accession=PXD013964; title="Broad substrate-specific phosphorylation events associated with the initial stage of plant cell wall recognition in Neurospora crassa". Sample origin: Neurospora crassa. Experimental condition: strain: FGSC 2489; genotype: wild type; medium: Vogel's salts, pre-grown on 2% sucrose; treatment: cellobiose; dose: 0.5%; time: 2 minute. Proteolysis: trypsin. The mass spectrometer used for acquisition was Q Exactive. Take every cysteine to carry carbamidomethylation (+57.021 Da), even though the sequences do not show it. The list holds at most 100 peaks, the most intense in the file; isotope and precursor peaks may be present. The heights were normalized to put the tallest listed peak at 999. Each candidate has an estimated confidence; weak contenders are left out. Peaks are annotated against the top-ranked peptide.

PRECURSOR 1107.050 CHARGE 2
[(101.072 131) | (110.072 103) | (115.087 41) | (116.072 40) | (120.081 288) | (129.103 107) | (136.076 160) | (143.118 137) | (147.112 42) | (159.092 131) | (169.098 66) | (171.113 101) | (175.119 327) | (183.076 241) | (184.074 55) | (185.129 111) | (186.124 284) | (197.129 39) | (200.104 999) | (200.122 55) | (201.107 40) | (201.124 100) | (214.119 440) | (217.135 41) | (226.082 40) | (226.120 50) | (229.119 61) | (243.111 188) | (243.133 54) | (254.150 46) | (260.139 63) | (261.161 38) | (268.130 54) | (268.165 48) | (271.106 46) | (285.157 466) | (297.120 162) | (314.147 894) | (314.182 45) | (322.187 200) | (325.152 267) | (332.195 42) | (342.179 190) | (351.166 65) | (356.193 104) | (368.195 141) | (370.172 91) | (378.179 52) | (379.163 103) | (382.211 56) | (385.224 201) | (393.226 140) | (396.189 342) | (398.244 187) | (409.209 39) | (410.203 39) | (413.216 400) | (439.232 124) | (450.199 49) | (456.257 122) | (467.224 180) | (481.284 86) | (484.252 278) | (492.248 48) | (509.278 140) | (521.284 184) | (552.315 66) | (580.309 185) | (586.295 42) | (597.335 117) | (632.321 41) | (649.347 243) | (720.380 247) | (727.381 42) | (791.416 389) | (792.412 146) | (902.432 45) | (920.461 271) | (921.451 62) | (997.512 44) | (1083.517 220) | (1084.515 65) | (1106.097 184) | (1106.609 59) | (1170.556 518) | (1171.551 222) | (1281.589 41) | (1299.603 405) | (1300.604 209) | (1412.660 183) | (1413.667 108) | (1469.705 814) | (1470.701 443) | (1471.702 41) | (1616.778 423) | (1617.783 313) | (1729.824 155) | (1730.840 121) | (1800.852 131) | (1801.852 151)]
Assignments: 175.119 [y1], 322.187 [y2], 393.226 [y3], 521.284 [y4], 649.347 [y5], 720.380 [y6], 791.416 [y7], 920.461 [y8], 1083.517 [y9], 1170.556 [y10], 1299.603 [y11], 1469.705 [y13], 1616.778 [y14], 200.104 [b2], 314.147 [b3], 413.216 [b4], 484.252 [b5], 597.335 [b6], 632.321 [y5-NH3], 1281.589 [y11-H2O], 183.076 [b2-NH3], 297.120 [b3-NH3], 396.189 [b4-NH3], 467.224 [b5-NH3], 580.309 [b6-NH3], 727.381 [b7-NH3], 456.257 [a5], 143.118 [internal-VA-CO], 171.113 [internal-VA], 185.129 [internal-AL], 186.124 [internal-NV-CO], 214.119 [internal-NV], 243.111 [internal-QN], 243.133 [internal-LE], 261.161 [internal-LF], 285.157 [internal-NVA], 332.195 [internal-ALF], 342.179 [internal-QNV], 101.072 [imm Q], 120.081 [imm F], 136.076 [imm Y], 201.107 [b2 isotope], 1084.515 [y9 isotope], 1171.551 [y10 isotope], 1300.604 [y11 isotope], 1470.701 [y13 isotope], 1471.702 [y13 2nd isotope], 1617.783 [y14 isotope]
Sequence: AQNVALFGLESYEAAQQAFR
Est. probability: 99%
Competing matches: none found
Molecular formula: C99H149N27O31
Calculated monoisotopic mass: 2212.0913 Da
Taxon: Neurospora crassa
Neutral mass: 2212.085 Da
Order taken from the database: A1-Q2, G8-L9